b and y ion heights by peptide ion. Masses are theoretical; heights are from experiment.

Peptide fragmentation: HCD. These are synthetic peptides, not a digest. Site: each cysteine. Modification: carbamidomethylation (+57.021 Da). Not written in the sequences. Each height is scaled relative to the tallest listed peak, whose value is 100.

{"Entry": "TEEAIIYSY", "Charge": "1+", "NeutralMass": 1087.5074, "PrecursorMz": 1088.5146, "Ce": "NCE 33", "mz": [182.0812,231.0975,269.1132,360.1401,431.1772,432.1765,544.2613,657.3454], "intensity": [2,40,7,47,100,2,29,3], "label": ["y1","b2","y2","b3","b4","y3","b5","b6"]}

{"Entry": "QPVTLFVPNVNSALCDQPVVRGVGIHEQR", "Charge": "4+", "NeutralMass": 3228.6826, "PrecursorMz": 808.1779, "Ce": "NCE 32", "mz": [175.1190,226.1186,285.1432,303.1775,325.1870,351.1967,426.2347,432.2201,526.2914,539.3188,569.2791,583.9653,621.6600,645.3390,673.8862,682.3631,686.3872,712.3640,737.9155,785.4556,795.4290,815.7520,848.7748,875.4443,895.4744,931.9863,967.5049,1011.0209,1068.0424,1117.5765,1174.5980,1223.1244,1272.6586,1346.1929,1474.8237], "intensity": [21,9,2,28,5,2,15,4,7,13,6,8,5,4,44,4,17,4,89,24,43,61,11,92,7,70,41,45,79,16,12,100,9,8,5], "label": ["y1","b2","y4^2+","y2","b3","y9^3+","b4","y3","y9^2+","b5","y4","y15^3+","y16^3+","y17^3+","y12^2+","y5","b6","y19^3+","y13^2+","b7","y14^2+","y22^3+","y23^3+","y15^2+","y8","y16^2+","y17^2+","y18^2+","y19^2+","y20^2+","y21^2+","y22^2+","y23^2+","y24^2+","y13"]}

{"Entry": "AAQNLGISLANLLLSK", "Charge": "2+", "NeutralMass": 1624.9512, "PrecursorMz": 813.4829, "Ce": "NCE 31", "mz": [143.0815,147.1128,234.1448,271.1401,347.2289,385.1830,460.3130,498.2671,555.2885,573.3970,668.3726,687.4399,758.4771,871.5612,958.5931,1071.6772,1128.6987,1241.7827,1355.8257], "intensity": [6,10,13,12,17,25,12,25,10,4,7,10,24,14,78,23,100,17,24], "label": ["b2","y1","y2","b3","y3","b4","y4","b5","b6","y5","b7","y6","y7","y8","y9","y10","y11","y12","y13"]}

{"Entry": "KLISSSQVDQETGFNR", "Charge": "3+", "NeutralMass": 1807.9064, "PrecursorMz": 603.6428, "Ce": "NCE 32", "mz": [175.1190,218.6188,242.1863,247.1295,289.1619,297.6534,355.2704,372.7162,422.2504,426.2039,436.2303,442.3024,479.7638,493.2518,529.3344,533.2516,543.7931,594.2994,608.3144,616.3665,658.8383,723.3420,744.4250,843.4935,851.4006,958.5204,966.4276,1065.4960,1086.5790,1215.6216], "intensity": [12,1,6,1,13,6,28,3,2,2,14,7,3,65,10,1,1,100,4,12,1,49,52,18,27,14,30,6,5,2], "label": ["y1","y3^2+","b2","y4^2+","y2","y5^2+","b3","b7^2+","b8^2+","y7^2+","y3","b4","b9^2+","y4","b5","y9^2+","b10^2+","y5","b11^2+","b6","b12^2+","y6","b7","b8","y7","b9","y8","y9","b10","b11"]}

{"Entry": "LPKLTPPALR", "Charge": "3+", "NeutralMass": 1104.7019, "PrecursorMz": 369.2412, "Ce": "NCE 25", "mz": [175.1190,211.1441,228.6501,277.1765,288.2030,325.7154,327.7003,339.2391,359.2401,374.2418,448.2898,452.3231,456.2929,466.3024,496.8162,553.3456,650.4236,654.3933,767.4774,818.5134,895.5724], "intensity": [5,2,7,33,5,5,1,7,17,1,5,3,100,1,19,22,1,8,13,1,1], "label": ["y1","b2","y4^2+","y5^2+","y2","b6^2+","y6^2+","b3","y3","b7^2+","y8^2+","b4","y4","b9^2+","y9^2+","y5","b6","y6","y7","b8","y8"]}

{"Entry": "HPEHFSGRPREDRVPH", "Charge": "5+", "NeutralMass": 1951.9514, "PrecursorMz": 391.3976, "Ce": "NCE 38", "mz": [156.0768,235.1190,251.1139,253.1295,254.6532,312.1666,352.1979,364.1616,406.8865,435.8972,482.5605,484.9200,501.2205,503.2649,508.2990,530.6063,567.6170,573.6205,601.3023,623.3260,653.3422,726.8763,752.3686], "intensity": [100,94,7,59,4,7,4,26,4,12,2,20,8,11,14,11,2,5,16,10,7,8,4], "label": ["y1","b2","b4^2+","y2","y4^2+","y5^2+","y3","b3","y10^3+","y11^3+","b12^3+","y12^3+","b4","y8^2+","y4","y13^3+","b14^3+","y14^3+","b10^2+","y5","y11^2+","y12^2+","y6"]}